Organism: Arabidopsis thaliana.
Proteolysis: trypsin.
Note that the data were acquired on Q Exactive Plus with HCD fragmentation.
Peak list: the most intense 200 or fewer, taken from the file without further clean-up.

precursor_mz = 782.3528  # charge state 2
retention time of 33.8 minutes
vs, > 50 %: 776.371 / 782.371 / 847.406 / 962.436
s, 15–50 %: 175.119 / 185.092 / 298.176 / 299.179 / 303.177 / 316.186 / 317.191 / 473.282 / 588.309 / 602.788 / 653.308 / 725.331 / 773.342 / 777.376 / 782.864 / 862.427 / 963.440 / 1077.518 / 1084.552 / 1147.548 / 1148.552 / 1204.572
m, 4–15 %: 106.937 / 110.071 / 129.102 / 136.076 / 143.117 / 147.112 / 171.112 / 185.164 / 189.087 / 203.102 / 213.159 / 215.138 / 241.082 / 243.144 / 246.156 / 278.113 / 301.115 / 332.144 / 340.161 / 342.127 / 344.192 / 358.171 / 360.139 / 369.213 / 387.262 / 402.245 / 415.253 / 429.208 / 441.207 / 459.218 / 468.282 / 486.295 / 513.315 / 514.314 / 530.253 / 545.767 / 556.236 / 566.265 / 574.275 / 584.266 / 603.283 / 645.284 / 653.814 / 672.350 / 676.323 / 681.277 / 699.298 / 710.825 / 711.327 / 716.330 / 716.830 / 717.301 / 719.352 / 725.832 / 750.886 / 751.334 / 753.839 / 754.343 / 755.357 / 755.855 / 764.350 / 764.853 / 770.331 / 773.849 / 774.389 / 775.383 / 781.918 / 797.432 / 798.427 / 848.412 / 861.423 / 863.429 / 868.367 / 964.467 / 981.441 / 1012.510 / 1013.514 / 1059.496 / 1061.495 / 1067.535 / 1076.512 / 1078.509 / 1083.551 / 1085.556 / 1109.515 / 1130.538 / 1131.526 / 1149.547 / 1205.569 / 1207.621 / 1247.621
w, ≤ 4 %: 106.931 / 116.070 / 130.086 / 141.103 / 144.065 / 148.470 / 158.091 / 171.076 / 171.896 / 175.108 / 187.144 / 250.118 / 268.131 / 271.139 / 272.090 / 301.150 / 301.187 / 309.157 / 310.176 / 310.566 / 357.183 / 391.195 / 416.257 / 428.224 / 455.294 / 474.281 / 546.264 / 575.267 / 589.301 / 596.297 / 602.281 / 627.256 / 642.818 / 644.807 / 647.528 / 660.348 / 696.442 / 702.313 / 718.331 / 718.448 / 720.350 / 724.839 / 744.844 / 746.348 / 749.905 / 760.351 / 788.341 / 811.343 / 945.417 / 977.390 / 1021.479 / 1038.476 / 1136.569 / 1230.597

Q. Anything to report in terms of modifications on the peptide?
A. Yes. Reportable: acetylation on the N-terminus and a diglycine remnant of ubiquitin on K4.

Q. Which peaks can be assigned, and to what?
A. 175.119 is y1 +R, 303.177 is y2 +Q, 402.245 is y3 +V, 473.282 is y4 +A, 588.309 is y5 +D, 719.352 is y6 +M, 776.371 is y7 +G, 847.406 is y8 +A, 962.436 is y9 +D, 1204.572 is y10 +K[GG], 602.788 is y10++, 653.308 is y11++ +T, 710.825 is y12++ +D, 144.065 is b1 +[Acetyl]-T, 360.139 is b3 +DT, 602.281 is b4 +K[GG], 717.301 is b5 +D, 788.341 is b6 +A, 158.091 is y1-NH3, 945.417 is y9-NH3, 644.807 is y11-NH3++, 241.082 is b2-H2O, 342.127 is b3-H2O, 584.266 is b4-H2O, 699.298 is b5-H2O, 770.331 is b6-H2O, 116.070 is a1, 332.144 is a3, 760.351 is a6, 773.342 is prec-H2O++, 143.117 is AV-CO internal, 171.112 is AV internal, 344.192 is TK[GG] internal, 358.171 is K[GG]D internal, 429.208 is K[GG]DA internal, 441.207 is DTK[GG]-H2O internal, 459.218 is DTK[GG] internal, 530.253 is TK[GG]DA internal, 474.281 is y4 isotope, 653.814 is y11++ isotope, 711.327 is y12++ isotope, 720.350 is y6 isotope, 773.849 is prec-H2O++ isotope, 777.376 is y7 isotope, 848.412 is y8 isotope, 963.440 is y9 isotope, 1205.569 is y10 isotope

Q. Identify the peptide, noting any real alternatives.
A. [Acetyl]-TDTK[GG]DAGMDAVQR (high)

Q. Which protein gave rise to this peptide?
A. Isopentenyl-diphosphate Delta-isomerase II, chloroplastic (IPP2, Q42553), residues 53 to 65; number of other genes with the same peptide: 3.

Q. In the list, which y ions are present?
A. y1, y2, y3, y4, y5, y6, y7, y8, y9, y10, y11 and y12.

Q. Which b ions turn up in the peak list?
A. b1, b3, b4, b5 and b6.

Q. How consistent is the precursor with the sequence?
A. The computed m/z is 782.3570; the error is therefore -5.4 ppm.